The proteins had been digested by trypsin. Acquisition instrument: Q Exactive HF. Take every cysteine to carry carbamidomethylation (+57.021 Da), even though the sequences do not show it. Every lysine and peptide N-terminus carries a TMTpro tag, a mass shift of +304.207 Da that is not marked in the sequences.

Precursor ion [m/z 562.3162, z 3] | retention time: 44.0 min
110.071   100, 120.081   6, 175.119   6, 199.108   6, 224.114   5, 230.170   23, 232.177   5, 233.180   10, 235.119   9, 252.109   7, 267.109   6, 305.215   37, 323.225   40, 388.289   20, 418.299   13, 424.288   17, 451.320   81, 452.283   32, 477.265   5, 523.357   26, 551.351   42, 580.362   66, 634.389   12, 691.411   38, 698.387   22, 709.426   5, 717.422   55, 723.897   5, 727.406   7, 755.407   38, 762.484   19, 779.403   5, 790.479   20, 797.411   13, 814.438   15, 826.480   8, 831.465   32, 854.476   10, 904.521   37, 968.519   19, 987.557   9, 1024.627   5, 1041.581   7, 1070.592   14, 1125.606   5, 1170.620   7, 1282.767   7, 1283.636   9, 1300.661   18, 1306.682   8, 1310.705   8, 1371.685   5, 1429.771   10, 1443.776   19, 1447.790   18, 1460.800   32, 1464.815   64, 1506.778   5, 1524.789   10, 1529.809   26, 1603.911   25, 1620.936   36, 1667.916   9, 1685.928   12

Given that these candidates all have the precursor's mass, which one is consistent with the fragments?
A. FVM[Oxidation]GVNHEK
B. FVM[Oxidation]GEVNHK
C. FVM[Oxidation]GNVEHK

A, which is FVM[Oxidation]GVNHEK.

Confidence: near certain
Identified fragments: imm(H) (110.07) | imm(F) (120.08) | NH-CO internal (224.11) | NH internal (252.11) | HE internal (267.11) | cleaved tag (305.22) | a1 (424.29) | y1 (451.32) | b1 (452.28) | a2 (523.36) | b2 (551.35) | y2 (580.36) | b3-CH4SO (634.39) | b4-CH4SO (691.41) | b3 (698.39) | y3 (717.42) | b4 (755.41) | b5-CH4SO (790.48) | y4-NH3 (814.44) | a5 (826.48) | y4 (831.47) | b5 (854.48) | b6-CH4SO (904.52) | b6 (968.52) | y6 (987.56) | b7-CH4SO (1041.58) | y7-CH4SO (1070.59) | b8-CH4SO (1170.62)